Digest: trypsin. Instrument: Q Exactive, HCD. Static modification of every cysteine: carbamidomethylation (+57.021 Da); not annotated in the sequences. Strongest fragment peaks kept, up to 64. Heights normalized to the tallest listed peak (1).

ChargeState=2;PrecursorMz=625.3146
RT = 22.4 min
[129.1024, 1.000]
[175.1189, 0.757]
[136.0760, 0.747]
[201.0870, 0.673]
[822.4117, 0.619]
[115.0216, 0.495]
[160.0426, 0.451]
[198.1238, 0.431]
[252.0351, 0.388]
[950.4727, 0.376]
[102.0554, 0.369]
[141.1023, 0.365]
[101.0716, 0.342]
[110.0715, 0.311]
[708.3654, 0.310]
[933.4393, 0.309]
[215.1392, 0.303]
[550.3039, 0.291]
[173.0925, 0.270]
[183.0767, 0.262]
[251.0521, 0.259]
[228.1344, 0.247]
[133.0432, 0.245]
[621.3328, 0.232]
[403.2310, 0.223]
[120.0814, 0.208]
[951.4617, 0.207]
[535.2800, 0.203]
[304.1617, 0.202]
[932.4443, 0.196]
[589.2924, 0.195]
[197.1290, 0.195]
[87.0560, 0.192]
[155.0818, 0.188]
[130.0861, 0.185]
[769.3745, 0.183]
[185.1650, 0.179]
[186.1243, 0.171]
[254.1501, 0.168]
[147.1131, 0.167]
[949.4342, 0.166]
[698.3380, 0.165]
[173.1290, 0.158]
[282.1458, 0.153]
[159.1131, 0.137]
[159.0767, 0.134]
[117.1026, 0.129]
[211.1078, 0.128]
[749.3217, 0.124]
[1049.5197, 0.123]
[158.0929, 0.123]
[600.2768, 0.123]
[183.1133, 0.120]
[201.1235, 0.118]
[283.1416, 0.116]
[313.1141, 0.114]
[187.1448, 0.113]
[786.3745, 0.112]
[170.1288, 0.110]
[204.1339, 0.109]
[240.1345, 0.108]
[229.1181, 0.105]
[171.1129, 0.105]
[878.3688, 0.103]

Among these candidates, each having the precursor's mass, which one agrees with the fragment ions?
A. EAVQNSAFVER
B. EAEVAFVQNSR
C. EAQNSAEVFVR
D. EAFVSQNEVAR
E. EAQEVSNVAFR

A; EAVQNSAFVER.

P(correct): 99%
What each peak is: {"y(1)": 175.1189, "y(2)": 304.1617, "y(3)": 403.2310, "y(4)": 550.3039, "y(5)": 621.3328, "y(6)": 708.3654, "y(7)": 822.4117, "y(8)": 950.4727, "y(9)": 1049.5197, "b(2)": 201.0870, "y(1)-NH3": 158.0929, "y(8)-H2O": 932.4443, "y(8)-NH3": 933.4393, "b(2)-H2O": 183.0767, "b(3)-H2O": 282.1458, "a(1)": 102.0554, "a(2)": 173.0925, "immonium N": 87.0560, "immonium Q": 101.0716, "immonium F": 120.0814}